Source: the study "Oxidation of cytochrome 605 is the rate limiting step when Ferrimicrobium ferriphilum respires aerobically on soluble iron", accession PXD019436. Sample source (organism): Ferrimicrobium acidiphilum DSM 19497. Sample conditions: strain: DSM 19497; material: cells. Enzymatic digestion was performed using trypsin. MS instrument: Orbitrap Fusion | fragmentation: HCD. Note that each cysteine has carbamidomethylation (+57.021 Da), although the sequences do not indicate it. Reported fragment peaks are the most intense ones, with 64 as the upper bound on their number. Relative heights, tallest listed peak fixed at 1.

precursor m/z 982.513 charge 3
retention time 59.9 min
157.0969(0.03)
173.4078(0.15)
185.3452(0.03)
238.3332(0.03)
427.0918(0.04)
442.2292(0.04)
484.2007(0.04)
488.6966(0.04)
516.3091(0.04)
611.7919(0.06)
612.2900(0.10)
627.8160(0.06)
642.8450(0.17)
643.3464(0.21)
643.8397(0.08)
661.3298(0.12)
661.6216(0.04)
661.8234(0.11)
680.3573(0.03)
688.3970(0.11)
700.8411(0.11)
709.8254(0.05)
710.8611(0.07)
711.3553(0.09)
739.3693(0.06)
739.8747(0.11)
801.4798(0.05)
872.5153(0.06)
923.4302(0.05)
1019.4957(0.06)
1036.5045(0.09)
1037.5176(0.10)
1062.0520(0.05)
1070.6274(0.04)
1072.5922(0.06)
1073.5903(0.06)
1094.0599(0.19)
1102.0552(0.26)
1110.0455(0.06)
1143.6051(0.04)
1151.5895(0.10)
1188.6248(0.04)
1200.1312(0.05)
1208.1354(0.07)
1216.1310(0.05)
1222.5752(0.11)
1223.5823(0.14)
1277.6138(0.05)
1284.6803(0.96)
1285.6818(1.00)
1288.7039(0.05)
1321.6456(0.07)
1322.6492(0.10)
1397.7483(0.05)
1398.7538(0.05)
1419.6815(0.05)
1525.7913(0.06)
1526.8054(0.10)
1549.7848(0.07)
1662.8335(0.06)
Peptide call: FTGAGNDFLIGEVVGALPDAEAITALLDR
Reliability: 0.90
PTMs: none
Molecular formula: C132H209N33O43
Intensity explained: 55%
Bonds covered: 11 of 28
From protein: Multifunctional fusion protein (miaA, A0A0D8FYH2)
Position in protein: 381-409
Observed mass: 2944.517 Da
Order not shown by the fragments: F1-L9, G11-E12, V14-A16, P18-D19, A20-E21, T24-A25, L26-R29
Annotation:
| m/z | ion |
|---|---|
| 516.3091 | y(4) |
| 688.3970 | y(6) +TA |
| 801.4798 | y(7) +I |
| 872.5153 | y(8) +A |
| 1072.5922 | y(10) +AE |
| 1284.6803 | y(12) +PD |
| 642.8450 | y(12)^2 |
| 1397.7483 | y(13) +L |
| 923.4302 | b(9) |
| 1036.5045 | b(10) +I |
| 1222.5752 | b(12) +GE |
| 1321.6456 | b(13) +V |
| 1019.4957 | b(10)-NH3 |
| 484.2007 | PDAEA internal |
| 643.3464 | y(12)^2 isotope |
| 1073.5903 | y(10) isotope |
| 1223.5823 | b(12) isotope |
| 1285.6818 | y(12) isotope |
| 1322.6492 | b(13) isotope |
| 1398.7538 | y(13) isotope |